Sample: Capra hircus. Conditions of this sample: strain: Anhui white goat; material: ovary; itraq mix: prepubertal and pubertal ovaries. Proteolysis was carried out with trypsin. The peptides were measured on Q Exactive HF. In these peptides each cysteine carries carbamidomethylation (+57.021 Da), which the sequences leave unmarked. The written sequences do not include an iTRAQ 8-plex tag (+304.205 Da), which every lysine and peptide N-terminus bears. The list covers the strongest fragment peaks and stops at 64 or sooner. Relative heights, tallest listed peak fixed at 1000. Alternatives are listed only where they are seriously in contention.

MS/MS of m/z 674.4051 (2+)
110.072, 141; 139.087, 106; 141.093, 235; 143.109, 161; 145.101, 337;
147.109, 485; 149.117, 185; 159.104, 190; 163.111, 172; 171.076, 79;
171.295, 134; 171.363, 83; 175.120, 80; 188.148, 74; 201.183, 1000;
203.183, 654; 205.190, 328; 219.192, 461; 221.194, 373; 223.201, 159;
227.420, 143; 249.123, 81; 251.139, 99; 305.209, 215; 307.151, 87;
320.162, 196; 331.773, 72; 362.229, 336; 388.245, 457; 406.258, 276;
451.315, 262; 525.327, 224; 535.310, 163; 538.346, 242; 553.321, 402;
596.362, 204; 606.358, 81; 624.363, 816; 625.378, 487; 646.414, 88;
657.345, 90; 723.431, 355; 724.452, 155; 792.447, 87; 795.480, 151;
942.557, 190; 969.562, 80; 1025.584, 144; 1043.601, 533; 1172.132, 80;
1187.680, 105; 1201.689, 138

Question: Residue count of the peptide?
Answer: Length: 7 residues.

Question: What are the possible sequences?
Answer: TFAVSSK
Est. probability: 99%

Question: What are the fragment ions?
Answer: b3 at 624.363; y3 at 625.378; b2 at 553.321; b4 at 723.431; b1 at 406.258; y1 at 451.315; y2 at 538.346; a2 at 525.327; tag ion at 305.209; a3 at 596.362; y6 at 942.557; b2-H2O at 535.310; y4 at 724.452; y5 at 795.480; b5-H2O at 792.447; b3-H2O at 606.358

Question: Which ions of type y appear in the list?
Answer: y1, y2, y3, y4, y5 and y6.